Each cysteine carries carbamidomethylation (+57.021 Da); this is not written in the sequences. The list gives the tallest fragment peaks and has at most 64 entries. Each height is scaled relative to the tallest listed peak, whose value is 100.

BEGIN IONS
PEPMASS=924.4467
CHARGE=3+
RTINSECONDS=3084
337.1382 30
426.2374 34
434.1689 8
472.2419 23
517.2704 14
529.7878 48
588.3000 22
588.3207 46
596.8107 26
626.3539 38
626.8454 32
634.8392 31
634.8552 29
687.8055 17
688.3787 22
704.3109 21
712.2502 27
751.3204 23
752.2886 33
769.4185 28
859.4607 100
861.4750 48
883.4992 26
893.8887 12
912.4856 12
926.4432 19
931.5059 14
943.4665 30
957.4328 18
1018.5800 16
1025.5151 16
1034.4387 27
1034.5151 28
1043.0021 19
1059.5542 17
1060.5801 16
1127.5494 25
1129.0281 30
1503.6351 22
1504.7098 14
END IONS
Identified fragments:
y(5)	517.27
y(6)	588.30
y(9)	859.46
y(11)^2	529.79
y(13)^2	634.86
y(20)^2	1034.52
b(14)	1503.64
y(10)-18	912.49
y(20)-18^2	1025.52
y(22)-18^2	1127.55
ID: AEGELFGPSAWDDQPIQAATVAVDGAR
Probability: 0.60
Neutral mass: 2770.318 Da

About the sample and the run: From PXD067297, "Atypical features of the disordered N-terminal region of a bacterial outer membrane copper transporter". Sample: Caulobacter vibrioides NA1000. Conditions of this sample: strain: NA1000; medium: PYE. Digestion of the proteins employed trypsin. Acquired on timsTOF Pro.